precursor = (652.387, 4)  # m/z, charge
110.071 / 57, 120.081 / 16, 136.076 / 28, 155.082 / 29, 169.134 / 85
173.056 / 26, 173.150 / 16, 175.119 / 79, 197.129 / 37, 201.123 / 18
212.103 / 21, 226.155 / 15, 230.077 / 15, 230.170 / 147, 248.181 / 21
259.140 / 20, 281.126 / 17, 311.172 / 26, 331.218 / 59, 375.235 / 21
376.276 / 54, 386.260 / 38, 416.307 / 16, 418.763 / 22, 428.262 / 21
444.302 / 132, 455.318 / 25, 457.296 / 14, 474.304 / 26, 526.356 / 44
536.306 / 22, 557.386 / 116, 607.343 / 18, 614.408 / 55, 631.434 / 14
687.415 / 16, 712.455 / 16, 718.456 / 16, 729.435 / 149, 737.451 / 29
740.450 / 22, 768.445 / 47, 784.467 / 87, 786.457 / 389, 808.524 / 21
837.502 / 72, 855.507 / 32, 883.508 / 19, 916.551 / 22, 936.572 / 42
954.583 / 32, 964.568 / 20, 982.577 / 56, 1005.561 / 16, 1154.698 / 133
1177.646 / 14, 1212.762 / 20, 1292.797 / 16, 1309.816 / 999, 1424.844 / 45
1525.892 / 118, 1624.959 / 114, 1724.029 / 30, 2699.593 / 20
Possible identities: {"[TMT6plex]-TLLGDGPVVTDPK[TMT6plex]APNVVVTR": "99%"}
Mods: a TMT 6/10/11-plex tag on the N-terminus and a TMT 6/10/11-plex tag on K13; Share of listed intensity explained: 83%; Protein: Rho GDP-dissociation inhibitor 2 (ARHGDIB, P52566); Protein positions: 51-71; Organism: Homo sapiens; Residues the ladder does not order: N16-V17, V19-T20
Labelled peaks: 175.119 -> y1; 375.235 -> y3; 474.304 -> y4; 687.415 -> y6; 784.467 -> y7; 855.507 -> y8; 1212.762 -> y9; 1309.816 -> y10; 1424.844 -> y11; 1525.892 -> y12; 1624.959 -> y13; 1724.029 -> y14; 331.218 -> b1; 444.302 -> b2; 557.386 -> b3; 614.408 -> b4; 729.435 -> b5; 786.457 -> b6; 883.508 -> b7; 982.577 -> b8; 259.140 -> y2-NH3; 837.502 -> y8-H2O; 1292.797 -> y10-NH3; 768.445 -> b6-H2O; 964.568 -> b8-H2O; 416.307 -> a2; 954.583 -> a8; 155.082 -> int(GP); 169.134 -> int(PV-CO); 173.056 -> int(GD); 197.129 -> int(PV); 201.123 -> int(VT); 212.103 -> int(PN); 230.077 -> int(GDG); 311.172 -> int(PNV); 455.318 -> int(PK[TMT6plex]); 526.356 -> int(PK[TMT6plex]A); 737.451 -> int(PK[TMT6plex]APN); 230.170 -> intact tag

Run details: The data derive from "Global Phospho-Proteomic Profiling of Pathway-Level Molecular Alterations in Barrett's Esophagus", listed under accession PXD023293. The sample originates from Homo sapiens. The sample: material: esophageal biopsy; multiplexed: Barrett's esophagus, paired adjacent normal and non-Barrett's control biopsies. Digest: trypsin. The instrument in this experiment was Q Exactive HF-X. The software merged each recognised isotope cluster into one peak at charge 1.